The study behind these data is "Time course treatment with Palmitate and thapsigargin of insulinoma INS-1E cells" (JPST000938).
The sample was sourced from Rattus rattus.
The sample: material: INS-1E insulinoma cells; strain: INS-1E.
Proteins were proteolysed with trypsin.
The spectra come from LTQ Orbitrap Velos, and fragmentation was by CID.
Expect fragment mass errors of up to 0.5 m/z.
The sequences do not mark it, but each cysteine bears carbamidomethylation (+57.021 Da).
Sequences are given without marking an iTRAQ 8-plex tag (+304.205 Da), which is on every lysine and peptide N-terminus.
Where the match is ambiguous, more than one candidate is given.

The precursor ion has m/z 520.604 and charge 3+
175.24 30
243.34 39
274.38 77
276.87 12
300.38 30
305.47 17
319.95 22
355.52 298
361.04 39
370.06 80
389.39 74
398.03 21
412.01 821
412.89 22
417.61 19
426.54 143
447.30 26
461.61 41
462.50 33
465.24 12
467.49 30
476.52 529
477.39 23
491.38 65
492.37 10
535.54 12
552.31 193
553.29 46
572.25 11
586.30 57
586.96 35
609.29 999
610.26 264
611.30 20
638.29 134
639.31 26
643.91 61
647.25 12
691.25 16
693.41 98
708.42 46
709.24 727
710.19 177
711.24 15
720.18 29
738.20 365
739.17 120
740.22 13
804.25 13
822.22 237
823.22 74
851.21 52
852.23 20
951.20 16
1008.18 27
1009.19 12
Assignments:
| m/z | ion |
|---|---|
| 175.24 | y1 |
| 355.52 | b4^2+ |
| 370.06 | y6^2+ |
| 412.01 | b5^2+ |
| 426.54 | y7^2+ |
| 461.61 | y8^2+ |
| 476.52 | b6^2+ |
| 491.38 | b2 |
| 492.37 | b2 M+1 |
| 552.31 | y4 |
| 553.29 | y4 M+1 |
| 586.30 | b8^2+ |
| 609.29 | y5 |
| 638.29 | b3 |
| 639.31 | b3 M+1 |
| 643.91 | b9^2+ |
| 693.41 | b10^2+ |
| 709.24 | b4 |
| 710.19 | b4 M+1 |
| 738.20 | y6 |
| 739.17 | y6 M+1 |
| 822.22 | b5 |
| 823.22 | b5 M+1 |
| 851.21 | y7 |
| 852.23 | y7 M+1 |
Call: GEFAIEGYDVR
How sure: almost certain, 99%
Other candidates: n/a
Molecular formula: C63[13C]7H106N17[15N]O22
Theoretical neutral mass: 1558.7934 Da
Intensity explained: 84%
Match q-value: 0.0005
From protein: Src kinase-associated phosphoprotein 2 (Skap2, Q920G0)
Position in protein: 162-172
Order not fixed by the main ion series: G1-E2